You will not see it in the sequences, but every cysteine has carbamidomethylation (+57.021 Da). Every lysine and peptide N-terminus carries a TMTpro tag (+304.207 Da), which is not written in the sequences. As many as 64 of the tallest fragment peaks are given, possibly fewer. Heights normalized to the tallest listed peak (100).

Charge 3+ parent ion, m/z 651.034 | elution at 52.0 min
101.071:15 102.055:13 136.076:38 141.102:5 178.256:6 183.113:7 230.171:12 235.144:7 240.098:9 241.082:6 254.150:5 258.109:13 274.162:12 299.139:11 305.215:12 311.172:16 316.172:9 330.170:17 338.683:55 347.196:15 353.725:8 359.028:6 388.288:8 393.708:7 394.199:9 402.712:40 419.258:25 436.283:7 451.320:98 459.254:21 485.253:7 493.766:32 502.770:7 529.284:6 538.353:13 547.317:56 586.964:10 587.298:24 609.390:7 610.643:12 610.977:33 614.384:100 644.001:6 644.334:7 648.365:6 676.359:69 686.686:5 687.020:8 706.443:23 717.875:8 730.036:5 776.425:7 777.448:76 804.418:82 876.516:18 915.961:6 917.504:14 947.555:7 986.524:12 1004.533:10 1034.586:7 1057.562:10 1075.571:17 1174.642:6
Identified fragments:
y1 +K	451.320
y2 +Y	614.384
y3 +Y	777.448
y4 +V	876.516
y5 +A	947.555
y6 +S	1034.586
b1 +N	419.258
b2 +Q	547.317
b3 +E	676.359
b4 +Q	804.418
b5 +L	917.504
b6 +S	1004.533
b7 +A	1075.571
b8 +V	1174.642
b6-18	986.524
b7-18	1057.562
a3	648.365
a4	776.425
internal QE-18	240.098
internal QE	258.109
Q immonium	101.071
E immonium	102.055
Y immonium	136.076
whole tag	305.215
Match: NQEQLSAVYYK - very high
PTMs: only the fixed ones | Formula: C76[13C]14H141N17[15N]4O26 | Matched intensity: 59% | Bond coverage: 10 of 10 | Protein match: Nebulette (Nebl, Q3UU58) | Position in protein: 82-92 | Organism: Mus musculus | Order not shown by the fragments: none

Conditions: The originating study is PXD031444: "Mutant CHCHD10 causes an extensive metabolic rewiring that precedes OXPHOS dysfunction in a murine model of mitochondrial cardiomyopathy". The biological source of the sample is Mus musculus. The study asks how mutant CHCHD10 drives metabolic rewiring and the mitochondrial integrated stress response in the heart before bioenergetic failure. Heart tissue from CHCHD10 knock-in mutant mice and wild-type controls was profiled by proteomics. Sample details: material: heart. Protein cleavage by trypsin. MS instrument: Orbitrap Fusion Lumos | fragmentation: HCD.